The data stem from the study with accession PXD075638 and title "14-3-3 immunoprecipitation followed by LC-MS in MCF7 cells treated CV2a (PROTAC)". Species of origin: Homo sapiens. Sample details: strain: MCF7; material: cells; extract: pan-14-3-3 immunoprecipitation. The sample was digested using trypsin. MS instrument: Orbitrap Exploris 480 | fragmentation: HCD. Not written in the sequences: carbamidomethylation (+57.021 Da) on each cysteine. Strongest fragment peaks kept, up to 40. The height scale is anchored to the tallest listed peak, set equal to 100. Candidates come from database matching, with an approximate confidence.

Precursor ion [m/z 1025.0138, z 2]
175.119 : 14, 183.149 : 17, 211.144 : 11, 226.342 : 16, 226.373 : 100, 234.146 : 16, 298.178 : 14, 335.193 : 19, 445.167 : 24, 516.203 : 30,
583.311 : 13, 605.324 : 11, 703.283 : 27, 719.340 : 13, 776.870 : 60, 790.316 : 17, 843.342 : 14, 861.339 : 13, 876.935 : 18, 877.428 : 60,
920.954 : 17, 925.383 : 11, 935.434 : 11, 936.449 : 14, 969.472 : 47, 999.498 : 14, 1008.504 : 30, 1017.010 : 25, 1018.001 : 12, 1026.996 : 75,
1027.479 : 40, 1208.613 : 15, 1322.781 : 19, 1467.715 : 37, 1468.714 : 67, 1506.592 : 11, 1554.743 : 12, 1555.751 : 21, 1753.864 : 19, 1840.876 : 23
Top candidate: LPSPTSPFSSLSQDQAATSK 90%
Molecular formula: C88H141N23O33; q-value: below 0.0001; Taxon: Homo sapiens
Ion assignments:
mz,ion
234.146,y2+
335.193,y3+
605.324,y6+
935.434,y9+
211.144,b2+
298.178,b3+
583.311,b6+
1554.743,b15-H2O+
1555.751,b15-NH3+
183.149,a2+